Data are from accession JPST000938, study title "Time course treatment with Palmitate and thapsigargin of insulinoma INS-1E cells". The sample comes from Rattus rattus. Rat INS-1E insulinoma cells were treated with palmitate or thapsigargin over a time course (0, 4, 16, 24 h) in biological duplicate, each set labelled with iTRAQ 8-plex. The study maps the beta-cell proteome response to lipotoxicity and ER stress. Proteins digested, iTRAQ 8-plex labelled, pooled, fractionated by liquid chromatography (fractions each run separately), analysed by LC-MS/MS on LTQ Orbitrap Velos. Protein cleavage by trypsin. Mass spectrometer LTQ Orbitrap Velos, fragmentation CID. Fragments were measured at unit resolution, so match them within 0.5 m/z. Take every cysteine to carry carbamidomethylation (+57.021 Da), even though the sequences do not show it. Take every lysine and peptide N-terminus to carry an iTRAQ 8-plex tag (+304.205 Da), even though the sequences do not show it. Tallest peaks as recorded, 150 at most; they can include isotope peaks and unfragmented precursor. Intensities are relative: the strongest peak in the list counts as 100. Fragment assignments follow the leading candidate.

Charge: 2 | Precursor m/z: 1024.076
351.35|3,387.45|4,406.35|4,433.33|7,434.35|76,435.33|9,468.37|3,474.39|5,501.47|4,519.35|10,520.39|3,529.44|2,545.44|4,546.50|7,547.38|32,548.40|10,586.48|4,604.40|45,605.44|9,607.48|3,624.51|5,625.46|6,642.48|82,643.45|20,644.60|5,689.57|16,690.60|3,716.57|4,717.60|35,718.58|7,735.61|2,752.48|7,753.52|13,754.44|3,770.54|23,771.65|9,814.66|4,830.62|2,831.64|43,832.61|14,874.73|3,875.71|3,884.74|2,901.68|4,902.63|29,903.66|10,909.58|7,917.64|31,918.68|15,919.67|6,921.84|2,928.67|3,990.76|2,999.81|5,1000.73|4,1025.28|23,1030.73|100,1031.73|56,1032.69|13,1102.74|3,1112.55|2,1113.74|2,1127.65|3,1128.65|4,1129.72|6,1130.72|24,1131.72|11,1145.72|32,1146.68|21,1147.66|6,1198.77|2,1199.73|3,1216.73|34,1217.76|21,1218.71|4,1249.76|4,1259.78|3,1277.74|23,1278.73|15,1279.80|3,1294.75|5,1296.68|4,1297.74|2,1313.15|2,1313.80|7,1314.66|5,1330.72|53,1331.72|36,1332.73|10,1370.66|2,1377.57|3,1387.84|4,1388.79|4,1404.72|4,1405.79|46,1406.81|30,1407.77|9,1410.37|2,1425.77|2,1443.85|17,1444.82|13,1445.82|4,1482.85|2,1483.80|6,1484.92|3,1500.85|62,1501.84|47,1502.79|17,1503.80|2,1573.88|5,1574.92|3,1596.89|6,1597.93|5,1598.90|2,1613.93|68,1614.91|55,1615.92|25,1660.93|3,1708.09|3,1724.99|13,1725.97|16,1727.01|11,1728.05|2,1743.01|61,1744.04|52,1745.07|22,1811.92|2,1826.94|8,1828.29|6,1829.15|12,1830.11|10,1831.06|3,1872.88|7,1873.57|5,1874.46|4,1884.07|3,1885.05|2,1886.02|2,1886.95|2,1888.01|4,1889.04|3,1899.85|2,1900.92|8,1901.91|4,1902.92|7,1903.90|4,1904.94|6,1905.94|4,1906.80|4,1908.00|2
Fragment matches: y3 387.45; y4 474.39; y5 545.44; y6 642.48; y7 770.54; y8 917.64; y9 1030.73; y10 1145.72; y11 1216.73; y12 1330.72; y13 1443.85; y14 1500.85; y15 1613.93; b1 434.35; b2 547.38; b3 604.40; b4 717.60; b5 831.64; b6 902.63; b8 1130.72; b9 1277.74; b10 1405.79; b12 1573.88; b13 1660.93; y6-H2O 624.51; y6-NH3 625.46; y7-H2O 752.48; y7-NH3 753.52; y10-H2O 1127.65; y10-NH3 1128.65; y11-H2O 1198.77; y11-NH3 1199.73; y12-NH3 1313.80; y13-H2O 1425.77; y14-H2O 1482.85; b2-H2O 529.44; b3-H2O 586.48; b5-NH3 814.66; b9-H2O 1259.78; b10-H2O 1387.84; b10-NH3 1388.79; a1 406.35; a2 519.35; a4 689.57; a8 1102.74; a9 1249.76; b1 isotope 435.33; b2 isotope 548.40; b3 isotope 605.44; y6 isotope 643.45; b4 isotope 718.58; y7-NH3 isotope 754.44; y7 isotope 771.65; b5 isotope 832.61; b6 isotope 903.66; y8 isotope 918.68; y9 isotope 1031.73; b8 isotope 1131.72; y10 isotope 1146.68; y11 isotope 1217.76; b9 isotope 1278.73; y12-NH3 isotope 1314.66; y12 isotope 1331.72; b10 isotope 1406.81; y13 isotope 1444.82; y14 isotope 1501.84; b12 isotope 1574.92; y15 isotope 1614.91
Proposed peptides: {"ELGLNADLFQPASLVR": "99%"}
Mods: only the fixed ones; Formula: C85[13C]7H151N24[15N]O27; Share of listed intensity explained: 72%; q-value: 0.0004; Protein match: E3 ubiquitin-protein ligase HECTD3 (Hectd3, F1LVZ9); Residues: 377-392; Observed mass: 2046.137 Da; Stretches of unproven order: L14-R16